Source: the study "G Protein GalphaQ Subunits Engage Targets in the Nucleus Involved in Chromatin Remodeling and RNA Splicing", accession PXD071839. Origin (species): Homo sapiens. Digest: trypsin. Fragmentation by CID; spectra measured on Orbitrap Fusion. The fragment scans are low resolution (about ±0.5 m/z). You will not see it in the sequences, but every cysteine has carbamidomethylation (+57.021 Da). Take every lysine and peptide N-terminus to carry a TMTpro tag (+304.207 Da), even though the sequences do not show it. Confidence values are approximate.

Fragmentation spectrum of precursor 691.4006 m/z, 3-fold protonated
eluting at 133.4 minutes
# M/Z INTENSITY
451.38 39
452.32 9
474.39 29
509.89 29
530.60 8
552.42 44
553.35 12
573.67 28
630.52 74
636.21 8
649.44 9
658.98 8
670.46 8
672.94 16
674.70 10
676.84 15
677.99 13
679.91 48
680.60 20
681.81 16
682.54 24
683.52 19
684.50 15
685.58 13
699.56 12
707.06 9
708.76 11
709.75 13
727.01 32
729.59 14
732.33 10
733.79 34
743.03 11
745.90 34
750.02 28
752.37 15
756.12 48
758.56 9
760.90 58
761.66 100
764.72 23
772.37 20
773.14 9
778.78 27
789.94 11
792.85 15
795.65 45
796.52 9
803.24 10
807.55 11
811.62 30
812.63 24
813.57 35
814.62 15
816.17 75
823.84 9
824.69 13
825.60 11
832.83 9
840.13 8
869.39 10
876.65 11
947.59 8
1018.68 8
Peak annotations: 451.38 = y1 | 552.42 = y2 | 699.56 = y3 | 813.57 = y4 | 876.65 = b5 | 947.59 = b6 | 474.39 = b6^2 | 1018.68 = b7 | 509.89 = b7^2 | 630.52 = b9^2 | 760.90 = b11^2 | 811.62 = b12^2 or y12-H2O^2 | 452.32 = y1 13C | 553.35 = y2 13C | 814.62 = y4 13C
Best hit: QALCVAAQLNFTK
Match probability: 0.99
Theoretical neutral mass: 2071.1745 Da
Bonds covered: 7 of 12
Source protein: Elongator complex protein 1 (ELP1, O95163)
Location: 1030-1042
Taxon: Homo sapiens
Measured neutral mass: 2071.180 Da